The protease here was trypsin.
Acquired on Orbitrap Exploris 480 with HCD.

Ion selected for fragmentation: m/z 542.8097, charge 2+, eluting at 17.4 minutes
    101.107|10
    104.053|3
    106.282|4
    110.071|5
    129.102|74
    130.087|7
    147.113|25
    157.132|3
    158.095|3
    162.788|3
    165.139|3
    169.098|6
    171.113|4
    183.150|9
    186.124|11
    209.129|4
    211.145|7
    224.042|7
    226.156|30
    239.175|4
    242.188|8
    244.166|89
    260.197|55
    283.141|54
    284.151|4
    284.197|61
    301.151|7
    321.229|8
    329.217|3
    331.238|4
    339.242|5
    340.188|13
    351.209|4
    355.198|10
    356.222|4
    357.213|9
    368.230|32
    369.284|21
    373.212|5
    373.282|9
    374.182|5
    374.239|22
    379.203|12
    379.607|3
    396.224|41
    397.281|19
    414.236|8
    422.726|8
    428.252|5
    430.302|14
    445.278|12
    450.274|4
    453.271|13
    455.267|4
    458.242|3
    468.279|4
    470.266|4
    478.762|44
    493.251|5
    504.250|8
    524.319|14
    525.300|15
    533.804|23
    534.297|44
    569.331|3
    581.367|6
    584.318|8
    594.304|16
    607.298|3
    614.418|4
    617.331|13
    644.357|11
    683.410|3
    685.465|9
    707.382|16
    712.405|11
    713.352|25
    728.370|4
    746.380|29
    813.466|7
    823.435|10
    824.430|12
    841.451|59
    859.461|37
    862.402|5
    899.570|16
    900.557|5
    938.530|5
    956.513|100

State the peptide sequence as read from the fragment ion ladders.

With a charge of 2+, the precursor at m/z 542.8097 amounts to 1083.605 Da as a neutral molecule.

The y series goes from the C-terminus, and its starting value is water plus a proton (19.018):
y1 147.113: +128.095 = K
y2 244.166: +97.053 = P
y3 373.212: +129.046 = E
y4 504.250: +131.038 = M
y5 617.331: +113.081 = L/I
y6 746.380: +129.049 = E
y7 859.461: +113.081 = L/I
y8 956.513: +97.052 = P
What is left from the last y ion to MH+: 128.10 = K

Beginning at a proton (1.007), read the b ions from the N-terminus:
b2 226.156: +225.149 = a mass that would fit K + P
b3 339.242: +113.086 = L/I
b4 468.279: +129.037 = E
b5 581.367: +113.088 = L/I
b6 712.405: +131.038 = M
b7 841.451: +129.046 = E
Difference between MH+ less water and the last b ion: 225.15 = a mass that would fit K + P

This spectrum was matched to KPLELMEPK, which has a computed mass of 1083.600 Da. The steps do not tell L from I, so the letters chosen there are not shown by the ladders.

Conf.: 99%
Assigned peaks: 101.107 (a1); 104.053 (imm M); 129.102 (y1-H2O); 130.087 (y1-NH3); 147.113 (y1); 183.150 (int PL-CO); 209.129 (b2-NH3); 211.145 (int PL); 226.156 (b2); 244.166 (y2); 321.229 (b3-H2O); 339.242 (b3); 340.188 (int PLE); 355.198 (y3-H2O); 356.222 (int LEL); 373.212 (y3); 450.274 (b4-H2O); 453.271 (int PLEL); 468.279 (b4); 478.762 (y8 2+); 504.250 (y4); 533.804 (parent-H2O 2+); 534.297 (parent-NH3 2+); 581.367 (b5); 617.331 (y5); 712.405 (b6); 713.352 (int PLELME); 728.370 (y6-H2O); 746.380 (y6); 823.435 (b7-H2O); 824.430 (b7-NH3); 841.451 (b7); 859.461 (y7); 956.513 (y8)
Further peaks fit a co-eluting peptide: GKDVAIAVIAK/2 at m/z 542.84, with 186.124 (b2); 301.151 (b3); 331.238 (y3); 430.302 (y4); 685.465 (y7)